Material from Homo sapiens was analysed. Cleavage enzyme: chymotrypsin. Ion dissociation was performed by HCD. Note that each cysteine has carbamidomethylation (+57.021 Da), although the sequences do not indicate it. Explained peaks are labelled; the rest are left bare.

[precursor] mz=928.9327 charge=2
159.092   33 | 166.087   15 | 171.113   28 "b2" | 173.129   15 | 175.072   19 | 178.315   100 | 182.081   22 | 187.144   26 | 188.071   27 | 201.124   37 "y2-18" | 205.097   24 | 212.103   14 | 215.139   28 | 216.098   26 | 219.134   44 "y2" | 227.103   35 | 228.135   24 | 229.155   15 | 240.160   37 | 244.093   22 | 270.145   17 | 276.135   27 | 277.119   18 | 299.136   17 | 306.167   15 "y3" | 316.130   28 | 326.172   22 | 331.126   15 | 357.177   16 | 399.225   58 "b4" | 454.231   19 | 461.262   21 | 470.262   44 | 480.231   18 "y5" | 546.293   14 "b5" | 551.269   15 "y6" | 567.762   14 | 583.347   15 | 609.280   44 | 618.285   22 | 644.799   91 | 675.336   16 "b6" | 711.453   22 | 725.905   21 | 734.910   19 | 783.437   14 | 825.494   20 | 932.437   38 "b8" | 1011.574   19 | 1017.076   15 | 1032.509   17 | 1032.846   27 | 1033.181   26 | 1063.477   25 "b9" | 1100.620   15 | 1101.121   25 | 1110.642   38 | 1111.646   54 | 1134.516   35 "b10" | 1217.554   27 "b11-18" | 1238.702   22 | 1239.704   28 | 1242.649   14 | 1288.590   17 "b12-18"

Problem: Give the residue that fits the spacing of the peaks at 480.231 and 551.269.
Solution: The distance between the peaks is 71.038, which fits the residue mass of alanine (A), 71.037.

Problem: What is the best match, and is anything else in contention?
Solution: {"VALDFEQEMATAASSSSL": "firm"}
Further peaks fit a co-eluting peptide: ARVTALVNWVQQTLAAN [z=2] - b7 711.453, b8 825.494, b9 1011.574, b10 1110.642, b11 1238.702